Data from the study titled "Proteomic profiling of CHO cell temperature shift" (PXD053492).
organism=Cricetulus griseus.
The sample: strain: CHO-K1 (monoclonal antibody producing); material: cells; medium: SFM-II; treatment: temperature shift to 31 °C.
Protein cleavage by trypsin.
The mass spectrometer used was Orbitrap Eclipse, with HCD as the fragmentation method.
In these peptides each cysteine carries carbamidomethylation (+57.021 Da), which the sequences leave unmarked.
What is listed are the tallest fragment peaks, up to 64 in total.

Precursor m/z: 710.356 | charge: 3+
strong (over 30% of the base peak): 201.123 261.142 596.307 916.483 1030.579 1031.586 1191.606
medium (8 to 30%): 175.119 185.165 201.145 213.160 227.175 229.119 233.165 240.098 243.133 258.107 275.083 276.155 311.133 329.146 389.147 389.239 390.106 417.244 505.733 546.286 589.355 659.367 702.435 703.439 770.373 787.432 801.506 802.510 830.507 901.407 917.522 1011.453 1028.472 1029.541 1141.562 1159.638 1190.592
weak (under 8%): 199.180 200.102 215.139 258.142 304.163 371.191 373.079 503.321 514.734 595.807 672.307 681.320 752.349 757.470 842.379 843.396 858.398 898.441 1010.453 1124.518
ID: EQALQEAMAQLEQLELER - confident
Chemical formula: C89H149N25O33S | Theoretical neutral mass: 2128.0470 Da | Bond coverage: 12 of 17 | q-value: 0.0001 | From protein: Switch-associated protein 70 (Swap70, G3I801) | Residues: 493-510 | Taxon: Cricetulus griseus | Observed mass: 2128.046 Da
Marked peaks: 175.119 is y1; 240.098 is b2-18; 258.107 is b2; 304.163 is y2; 311.133 is b3-18; 329.146 is b3; 371.191 is internal LQE; 417.244 is y3; 546.286 is y4; 659.367 is y5; 681.320 is b6-18; 752.349 is b7-18; 770.373 is b7; 787.432 is y6; 901.407 is b8; 916.483 is y7; 1029.541 is y8
Apparently also in the isolation window: DICNDVLSLLEK [z=2] - 229.119 is b2; 276.155 is y2; 389.147 is b3; 389.239 is y3; 589.355 is y5; 702.435 is y6; 801.506 is y7; 1030.579 is y9